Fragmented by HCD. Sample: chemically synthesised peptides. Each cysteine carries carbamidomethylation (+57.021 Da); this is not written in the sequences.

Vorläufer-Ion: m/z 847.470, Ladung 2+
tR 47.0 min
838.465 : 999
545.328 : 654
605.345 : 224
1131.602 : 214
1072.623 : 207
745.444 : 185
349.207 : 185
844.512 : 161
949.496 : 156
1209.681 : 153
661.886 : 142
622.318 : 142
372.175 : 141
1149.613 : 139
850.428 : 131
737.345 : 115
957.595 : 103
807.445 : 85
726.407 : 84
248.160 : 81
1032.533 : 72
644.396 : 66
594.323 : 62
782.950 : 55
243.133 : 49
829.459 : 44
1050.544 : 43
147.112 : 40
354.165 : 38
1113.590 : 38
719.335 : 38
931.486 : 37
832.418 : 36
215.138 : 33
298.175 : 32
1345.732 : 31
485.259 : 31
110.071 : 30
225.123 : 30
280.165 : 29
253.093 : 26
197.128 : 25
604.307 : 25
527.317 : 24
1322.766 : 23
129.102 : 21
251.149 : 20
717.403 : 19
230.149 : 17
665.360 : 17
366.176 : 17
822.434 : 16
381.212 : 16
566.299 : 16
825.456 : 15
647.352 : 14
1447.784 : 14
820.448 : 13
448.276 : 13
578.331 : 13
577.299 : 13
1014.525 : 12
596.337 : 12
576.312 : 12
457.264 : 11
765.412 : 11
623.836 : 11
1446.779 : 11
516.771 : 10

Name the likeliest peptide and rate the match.
ELELHDLVTVPVTTK, probability 0.99

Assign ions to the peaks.
147.112 (y1 +K), 248.160 (y2 +T), 349.207 (y3 +T), 448.276 (y4 +V), 545.328 (y5 +P), 644.396 (y6 +V), 745.444 (y7 +T), 844.512 (y8 +V), 957.595 (y9 +L), 1072.623 (y10 +D), 1209.681 (y11 +H), 605.345 (y11²⁺), 1322.766 (y12 +L), 661.886 (y12²⁺), 726.407 (y13²⁺ +E), 782.950 (y14²⁺ +L), 243.133 (b2 +EL), 372.175 (b3 +E), 485.259 (b4 +L), 622.318 (b5 +H), 737.345 (b6 +D), 850.428 (b7 +L), 949.496 (b8 +V), 1050.544 (b9 +T), 1149.613 (b10 +V), 623.836 (b11²⁺ +P), 1345.732 (b12 +V), 1446.779 (b13 +T), 129.102 (y1-H2O), 230.149 (y2-H2O), 527.317 (y5-H2O), 596.337 (y11-H2O²⁺), 717.403 (y13-H2O²⁺), 225.123 (b2-H2O), 354.165 (b3-H2O), 604.307 (b5-H2O), 719.335 (b6-H2O), 832.418 (b7-H2O), 931.486 (b8-H2O), 1032.533 (b9-H2O), 516.771 (b9-H2O²⁺), 1131.602 (b10-H2O), 566.299 (b10-H2O²⁺), 765.412 (b14-H2O²⁺), 215.138 (a2), 457.264 (a4), 594.323 (a5), 822.434 (a7), 838.465 (p-H2O²⁺), 197.128 (int. VP), 251.149 (int. LH), 253.093 (int. HD), 280.165 (int. TVP-H2O), 298.175 (int. TVP), 366.176 (int. LHD), 110.071 (imm H), 1447.784 (b13 iso1)